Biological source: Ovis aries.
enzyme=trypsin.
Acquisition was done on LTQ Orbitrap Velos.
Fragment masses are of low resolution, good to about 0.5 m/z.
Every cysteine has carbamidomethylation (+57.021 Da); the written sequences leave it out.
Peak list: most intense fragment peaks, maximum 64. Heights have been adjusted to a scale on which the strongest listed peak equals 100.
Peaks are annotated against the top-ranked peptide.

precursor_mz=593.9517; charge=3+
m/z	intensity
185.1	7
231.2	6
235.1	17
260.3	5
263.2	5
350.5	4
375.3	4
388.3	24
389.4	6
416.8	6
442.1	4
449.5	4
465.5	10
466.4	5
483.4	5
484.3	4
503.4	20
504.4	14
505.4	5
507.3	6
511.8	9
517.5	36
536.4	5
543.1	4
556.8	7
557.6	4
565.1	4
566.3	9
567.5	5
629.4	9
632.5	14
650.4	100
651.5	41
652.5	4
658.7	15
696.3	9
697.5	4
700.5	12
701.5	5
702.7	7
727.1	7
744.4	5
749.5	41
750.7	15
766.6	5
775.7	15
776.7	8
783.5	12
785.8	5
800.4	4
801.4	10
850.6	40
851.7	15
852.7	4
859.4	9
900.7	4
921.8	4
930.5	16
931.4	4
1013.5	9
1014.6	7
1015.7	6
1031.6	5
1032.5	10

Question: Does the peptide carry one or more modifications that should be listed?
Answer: None to report.

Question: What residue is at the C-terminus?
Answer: Lysine (K)

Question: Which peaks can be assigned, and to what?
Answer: 231.2 (b2); 260.3 (y2); 375.3 (y6^2); 388.3 (y3); 389.4 (y3 isotope); 503.4 (y4); 517.5 (y13^3); 536.4 (b5); 543.1 (y9^2); 632.5 (y5-H2O); 650.4 (y5); 651.5 (y5 isotope); 658.7 (y11^2); 696.3 (b6); 727.1 (y12^2); 749.5 (y6); 750.7 (y6 isotope); 775.7 (y13^2); 850.6 (y7); 851.7 (y7 isotope); 859.4 (b7); 930.5 (b8); 931.4 (b8 isotope); 1013.5 (b9-H2O); 1014.6 (b9-H2O isotope); 1031.6 (b9)

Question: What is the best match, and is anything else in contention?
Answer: DDPHACYATVFDKLK
ID confidence: secure, 99%

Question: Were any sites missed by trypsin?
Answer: Missed cleavages: 1; C-terminal to K13.

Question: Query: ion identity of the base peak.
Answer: The peak at m/z 650.4 is assigned to y5, which represents the last 5 residues (FDKLK), charge 1+.